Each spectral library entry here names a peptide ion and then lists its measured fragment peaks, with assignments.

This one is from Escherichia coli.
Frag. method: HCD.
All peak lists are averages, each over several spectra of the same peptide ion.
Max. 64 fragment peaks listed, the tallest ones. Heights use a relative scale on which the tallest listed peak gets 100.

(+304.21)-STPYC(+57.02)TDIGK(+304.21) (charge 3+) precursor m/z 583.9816
110.073 <22>
129.104 <5>
133.044 <42> C(cam) immonium
136.077 <15> Y immonium
139.088 <10>
141.094 <8>
141.104 <7>
143.101 <15>
145.101 <12>
145.111 <12>
147.110 <15>
149.118 <10>
153.067 <5>
153.110 <7>
161.112 <6>
163.112 <6>
171.078 <7>
201.125 <13>
201.185 <44>
203.185 <16>
205.192 <18>
217.084 <8> internal TD
219.195 <36>
221.196 <13>
223.203 <16>
233.131 <22> internal PY-CO
234.092 <4> internal C(+57.02)T-CO
244.077 <5> internal C(+57.02)T-H2O
261.125 <9> internal PY
262.088 <5> internal C(+57.02)T
268.095 <7>
278.151 <4>
286.672 <11>
290.155 <7>
295.677 <10>
305.212 <16> tag ion
323.223 <7>
330.148 <8>
359.105 <8> internal C(+57.02)TD-H2O
374.234 <17>
377.116 <12> internal C(+57.02)TD
392.245 <26> b1+
421.157 <5> internal PYC(+57.02)
431.252 <5>
440.282 <6>
442.273 <5>
449.264 <12>
451.319 <26> y1+
457.272 <8>
465.299 <9> a2+
475.282 <48> b2-H2O+
492.290 <4>
493.294 <76> b2+
507.340 <6>
508.341 <100> y2+
621.427 <19> y3+
637.235 <7> internal PYC(+57.02)TD
725.418 <17> a4+
736.456 <12> y4+
753.412 <31> b4+
822.435 <7>
837.503 <9> y5+
913.442 <5> b5+
1129.522 <17> b7+
Match probability: 99%

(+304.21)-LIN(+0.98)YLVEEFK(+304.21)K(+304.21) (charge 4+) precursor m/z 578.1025
102.056 <10> E immonium
129.103 <4>
136.077 <100> Y immonium
139.088 <10>
141.094 <8>
141.104 <7>
143.101 <12>
145.101 <12>
145.111 <9>
147.109 <11>
149.117 <9>
153.110 <7>
157.098 <4>
159.105 <3>
161.111 <4>
163.112 <5>
165.119 <3>
166.103 <6>
185.166 <6>
188.112 <4>
201.125 <8> internal IN(+0.98)-CO
201.185 <44>
202.185 <5>
203.185 <13>
205.192 <14>
215.122 <3>
219.195 <29>
221.196 <10>
223.202 <10>
229.120 <16> internal IN(+0.98)
249.161 <3>
251.104 <11> internal N(+0.98)Y-CO
259.094 <6> internal EE
279.100 <5> internal N(+0.98)Y
305.212 <20> tag ion
323.708 <3>
388.285 <3>
390.300 <6> a1+
411.157 <8>
418.296 <50> b1+
442.314 <13> y2++
450.314 <4>
451.318 <38> y1+
461.302 <5>
474.267 <7>
482.196 <5>
515.848 <16> y3++
531.381 <15> b2+
564.403 <5>
580.370 <16> y4++
635.885 <5> y5-H2O++
644.892 <18> y5++
646.409 <84> b3+
694.427 <18> y6++
726.480 <4>
751.467 <3>
781.479 <8>
808.468 <3>
810.478 <18>
855.527 <4>
922.558 <16> b5+
984.568 <5>
1070.584 <3>
1083.633 <5>
Match probability: 99%

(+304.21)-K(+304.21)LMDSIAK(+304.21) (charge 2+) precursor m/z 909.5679
101.064 <4>
139.087 <21>
141.094 <14>
141.103 <20>
143.100 <28>
143.111 <6>
145.101 <32>
145.111 <20>
147.109 <30>
149.117 <18>
154.048 <6>
157.098 <4>
159.105 <5>
161.111 <7>
163.099 <11>
163.112 <14>
165.118 <10>
166.102 <19>
188.111 <4>
201.184 <100>
203.185 <27>
205.191 <33>
219.194 <71>
221.195 <19>
223.202 <25>
230.115 <10>
303.197 <5>
305.211 <29> tag ion
320.222 <9>
321.206 <11>
323.222 <18>
376.246 <12>
388.285 <5>
451.317 <38> y1+
519.326 <5>
522.354 <15> y2+
548.835 <10> b4++
583.345 <4> b5-H2O++
648.894 <7> b6++
684.914 <3>
722.471 <16> y4+
724.400 <4>
737.511 <30> b1+
762.399 <6>
798.461 <8>
799.466 <10>
800.480 <32>
837.497 <4> y5+
850.587 <10> b2+
968.533 <7> y6+
981.639 <4> b3+
1081.622 <7> y7+
1096.660 <17> b4+
1183.678 <5> b5+
1295.731 <14>
1296.749 <15>
1367.798 <8> b7+
1381.763 <4>
1512.792 <31>
1513.923 <58>
1515.903 <15>
1599.929 <15>
1600.902 <8>
1675.994 <4>
Match probability: 99%

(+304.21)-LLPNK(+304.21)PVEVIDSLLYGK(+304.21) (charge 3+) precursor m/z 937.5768
101.072 <20>
102.056 <11> E immonium
104.054 <23>
110.073 <43>
136.077 <47> Y immonium
139.088 <24>
141.094 <15>
141.104 <22>
143.101 <33>
143.111 <10>
145.102 <36>
145.111 <19>
147.110 <31>
149.118 <24>
155.083 <11>
157.099 <15>
159.094 <31>
161.112 <13>
163.113 <13>
165.119 <14>
166.103 <19>
169.099 <17>
169.135 <16>
175.121 <30>
197.131 <15>
201.126 <10>
201.185 <88>
203.186 <25>
205.192 <30>
212.105 <11>
219.195 <69>
221.196 <21>
223.203 <25>
226.121 <25>
240.137 <9>
259.095 <15>
272.174 <34>
305.212 <45> tag ion
323.223 <36>
325.191 <14> internal LPN
326.173 <11> internal PVE
376.250 <11>
390.303 <14> a1+
418.298 <100> b1+
420.241 <11>
440.284 <10>
451.319 <35> y1+
503.388 <10> a2+
508.343 <35> y2+
531.384 <59> b2+
575.347 <10>
587.899 <14> b5++
621.271 <14>
671.409 <26> y3+
750.483 <15> b8++
784.496 <14> y4+
800.018 <13> b9++
849.424 <10>
980.461 <14>
984.619 <12> y6+
1021.468 <10>
1099.650 <9> y7+
1140.679 <12> y15++
1636.950 <10> y12+
Match probability: 99%